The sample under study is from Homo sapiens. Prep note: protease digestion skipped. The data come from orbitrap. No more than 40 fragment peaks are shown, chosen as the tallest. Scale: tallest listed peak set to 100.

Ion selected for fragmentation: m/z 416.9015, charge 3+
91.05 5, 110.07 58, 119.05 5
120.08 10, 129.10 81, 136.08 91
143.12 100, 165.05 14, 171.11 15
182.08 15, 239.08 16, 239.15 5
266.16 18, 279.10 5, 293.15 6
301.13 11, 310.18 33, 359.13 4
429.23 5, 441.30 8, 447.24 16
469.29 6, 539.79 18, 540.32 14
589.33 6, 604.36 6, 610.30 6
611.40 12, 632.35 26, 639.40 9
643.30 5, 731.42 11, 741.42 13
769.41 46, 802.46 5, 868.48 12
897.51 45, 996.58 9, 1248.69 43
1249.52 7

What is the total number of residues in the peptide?
Length: 10 residues.

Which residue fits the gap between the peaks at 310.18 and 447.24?
The two peaks differ by 137.06; this matches histidine (H), residue mass 137.06.

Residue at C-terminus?
Tyrosine (Y)

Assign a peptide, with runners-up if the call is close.
AVVRNVYHKY
Certainty: confident

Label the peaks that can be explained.
- 182.08: y(1)+
- 310.18: y(2)+
- 447.24: y(3)+
- 610.30: y(4)+
- 539.79: y(8)++
- 589.33: y(9)++
- 171.11: b(2)+
- 639.40: b(6)+
- 802.46: b(7)+
- 293.15: y(2)-NH3+
- 429.23: y(3)-H2O+
- 143.12: a(2)+
- 611.40: a(6)+
- 1248.69: p+
- 266.16: internal HK
- 301.13: internal YH
- 469.29: internal VVRN
- 110.07: immonium H
- 136.08: immonium Y

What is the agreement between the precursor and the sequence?
Calculation gives m/z 416.8998, hence an error of +4.1 ppm.

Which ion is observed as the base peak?
The peak at m/z 143.12 is assigned to a(2)+, which represents the first 2 residues (AV), charge 1+, minus CO.

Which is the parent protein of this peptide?
Intraflagellar transport protein 52 homolog (IFT52, Q9Y366), residues 114 to 123.